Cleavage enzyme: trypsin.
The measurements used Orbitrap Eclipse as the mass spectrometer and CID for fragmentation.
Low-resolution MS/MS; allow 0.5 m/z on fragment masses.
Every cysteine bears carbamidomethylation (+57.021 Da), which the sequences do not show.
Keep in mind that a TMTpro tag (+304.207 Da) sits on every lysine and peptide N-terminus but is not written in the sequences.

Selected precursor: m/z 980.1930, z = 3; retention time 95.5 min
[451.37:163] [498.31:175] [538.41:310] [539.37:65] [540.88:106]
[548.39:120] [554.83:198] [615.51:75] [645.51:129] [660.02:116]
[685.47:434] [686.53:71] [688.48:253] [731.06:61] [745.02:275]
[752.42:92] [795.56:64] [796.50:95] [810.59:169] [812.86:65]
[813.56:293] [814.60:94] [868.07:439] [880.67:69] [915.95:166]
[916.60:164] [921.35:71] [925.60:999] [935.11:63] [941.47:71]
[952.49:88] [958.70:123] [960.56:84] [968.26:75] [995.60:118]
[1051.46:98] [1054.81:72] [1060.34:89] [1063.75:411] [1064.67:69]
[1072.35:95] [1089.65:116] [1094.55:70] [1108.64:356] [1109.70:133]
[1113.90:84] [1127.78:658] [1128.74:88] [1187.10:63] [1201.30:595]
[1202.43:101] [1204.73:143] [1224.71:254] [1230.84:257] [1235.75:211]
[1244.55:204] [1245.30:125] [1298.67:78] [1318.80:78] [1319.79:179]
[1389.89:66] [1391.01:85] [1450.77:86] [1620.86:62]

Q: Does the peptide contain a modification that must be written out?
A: None.

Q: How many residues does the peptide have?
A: 21 residues.

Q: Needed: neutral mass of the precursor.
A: The value is 2937.557 Da, the product of (m/z − 1.00728) and 3.

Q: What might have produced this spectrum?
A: PGGVHQDLPLGLMDDIYQFSK
How sure: firm

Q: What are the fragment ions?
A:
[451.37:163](y1) [498.31:175](b3-H2O or b7++) [538.41:310](y2) [539.37:65](y2 M+1) [540.88:106](?)
[548.39:120](?) [554.83:198](b8++) [615.51:75](b4) [645.51:129](?) [660.02:116](b10++)
[685.47:434](y3) [686.53:71](y3 M+1) [688.48:253](b11++) [731.06:61](?) [745.02:275](b12++)
[752.42:92](b5) [795.56:64](y4-H2O) [796.50:95](y4-NH3) [810.59:169](b13++) [812.86:65](?)
[813.56:293](y4) [814.60:94](y4 M+1) [868.07:439](?) [880.67:69](b6) [915.95:166](y13++)
[916.60:164](?) [921.35:71](?) [925.60:999](b15++) [935.11:63](?) [941.47:71](?)
[952.49:88](?) [958.70:123](?) [960.56:84](?) [968.26:75](?) [995.60:118](b7)
[1051.46:98](?) [1054.81:72](b17-H2O++) [1060.34:89](?) [1063.75:411](b17++) [1064.67:69](?)
[1072.35:95](?) [1089.65:116](y6) [1094.55:70](?) [1108.64:356](b8) [1109.70:133](b8 M+1)
[1113.90:84](?) [1127.78:658](b18++) [1128.74:88](?) [1187.10:63](?) [1201.30:595](b19++)
[1202.43:101](?) [1204.73:143](y7) [1224.71:254](?) [1230.84:257](?) [1235.75:211](b20-H2O++)
[1244.55:204](b20++) [1245.30:125](?) [1298.67:78](?) [1318.80:78](b10) [1319.79:179](y8)
[1389.89:66](?) [1391.01:85](?) [1450.77:86](y9) [1620.86:62](y11)

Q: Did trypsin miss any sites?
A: No.

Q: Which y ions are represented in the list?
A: y1, y2, y3, y4, y6, y7, y8, y9, y11 and y13.